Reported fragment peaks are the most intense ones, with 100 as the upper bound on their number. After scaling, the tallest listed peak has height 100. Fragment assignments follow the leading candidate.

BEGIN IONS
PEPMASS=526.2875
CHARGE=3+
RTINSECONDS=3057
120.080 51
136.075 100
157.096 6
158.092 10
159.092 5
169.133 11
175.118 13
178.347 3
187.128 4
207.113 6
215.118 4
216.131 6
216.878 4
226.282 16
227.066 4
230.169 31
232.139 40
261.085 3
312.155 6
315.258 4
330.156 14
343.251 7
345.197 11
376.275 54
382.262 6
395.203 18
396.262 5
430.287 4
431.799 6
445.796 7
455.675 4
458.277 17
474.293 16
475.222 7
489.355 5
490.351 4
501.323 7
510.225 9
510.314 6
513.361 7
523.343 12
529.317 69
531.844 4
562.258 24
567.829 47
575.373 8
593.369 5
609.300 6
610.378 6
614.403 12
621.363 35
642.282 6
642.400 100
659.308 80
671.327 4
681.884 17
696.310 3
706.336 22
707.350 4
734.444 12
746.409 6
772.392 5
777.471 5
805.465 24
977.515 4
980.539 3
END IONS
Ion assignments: imm Y at 136.08, y1-17 at 158.09, y1 at 175.12, cleaved tag at 230.17, y2 at 232.14, y6^2 at 330.16, b1 at 345.20, a2 at 430.29, b2 at 458.28, y4 at 475.22, a3 at 501.32, b3 at 529.32, y5 at 562.26, a4 at 614.40, y6-17 at 642.28, b4 at 642.40, y6 at 659.31, y7 at 772.39, a5 at 777.47, b5 at 805.47
Rank 1: (tmt)-DLALYLPSQDGR [0.99]
Formula: C67[13C]4H114N17[15N]O22; Explained intensity: 55%; Bond coverage: 10 of 11; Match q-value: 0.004; From protein: Sacsin (SACS, Q9NZJ4); Residues: 3904-3915; Order not fixed by the main ion series: Q9-D10

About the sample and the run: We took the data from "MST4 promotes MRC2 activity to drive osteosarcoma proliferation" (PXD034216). The analysed material came from Homo sapiens. The study examines how the kinase MST4 drives osteosarcoma cell proliferation. SaOS-2 osteosarcoma cells overexpressing MST4 were compared with empty-vector control cells (three dish replicates each) by TMT-labelled quantitative proteomics, with follow-up PRM validation and siRNA knockdown of candidate proteins. Recorded for this sample: strain: SaOS-2; material: osteosarcoma cells; tmt mix: MST4 overexpression and empty vector control, three replicates each. The proteins underwent trypsin digestion. Acquired on Orbitrap Fusion with HCD.